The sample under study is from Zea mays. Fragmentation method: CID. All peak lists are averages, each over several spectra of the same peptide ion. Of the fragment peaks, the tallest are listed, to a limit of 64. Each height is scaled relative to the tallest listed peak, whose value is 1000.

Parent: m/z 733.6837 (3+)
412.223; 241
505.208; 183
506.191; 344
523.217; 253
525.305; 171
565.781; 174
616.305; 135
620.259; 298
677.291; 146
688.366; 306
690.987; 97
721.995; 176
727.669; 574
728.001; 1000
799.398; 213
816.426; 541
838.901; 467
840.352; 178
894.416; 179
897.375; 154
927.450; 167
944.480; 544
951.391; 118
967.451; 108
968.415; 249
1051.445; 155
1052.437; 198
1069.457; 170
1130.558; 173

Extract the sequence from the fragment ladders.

Converting the precursor at m/z 733.6837 (3+) to neutral mass gives 2198.029 Da.

Starting from water plus a proton (19.018), the y series reads from the C-terminus:
y(n) 412.223: +393.205 = a gap, left open
y(n) 525.305: +113.082 = L/I
y(n) 688.366: +163.061 = Y
y(n) 816.426: +128.060 = Q
y(n) 944.480: +128.054 = Q
y(n) 1130.558: +186.078 = W
Gap between the last y ion and the whole peptide (MH+): 1068.48 = a gap, left open

From the N-terminus, the b series, with one proton (1.007) as its origin:
b(n) 523.217: +522.210 = a gap, left open
b(n) 620.259: +97.042 = P
b(n) 677.291: +57.032 = G
b(n) 840.352: +163.061 = Y
b(n) 897.375: +57.023 = G
b(n) 968.415: +71.040 = A
b(n) 1069.457: +101.042 = T

The steps fix [gap 522.210]PGYGATWQQYL[gap 393.205], where a mass stands for residues that they leave open. I and L are not distinguished.

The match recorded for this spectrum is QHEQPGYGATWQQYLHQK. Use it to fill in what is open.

522.210 Da is QHEQ, whose residues add up to 522.219.
393.205 Da is HQK, whose residues add up to 393.212.
Whole peptide: calculated 2198.029 Da, measured 2198.029.

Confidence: secure
Fragment annotation: 412.223 -> y3, 505.208 -> b4-H2O, 506.191 -> b4-NH3, 523.217 -> b4, 525.305 -> y4, 565.781 -> y8^2, 616.305 -> y9^2, 620.259 -> b5, 677.291 -> b6, 688.366 -> y5, 690.987 -> y17^3, 727.669 -> prec-H2O^3, 728.001 -> prec-NH3^3, 799.398 -> y6-NH3, 816.426 -> y6, 838.901 -> y14^2, 840.352 -> b7, 897.375 -> b8, 927.450 -> y7-NH3, 944.480 -> y7, 951.391 -> b9-NH3, 967.451 -> y16^2, 968.415 -> b9, 1051.445 -> b10-H2O, 1052.437 -> b10-NH3, 1069.457 -> b10, 1130.558 -> y8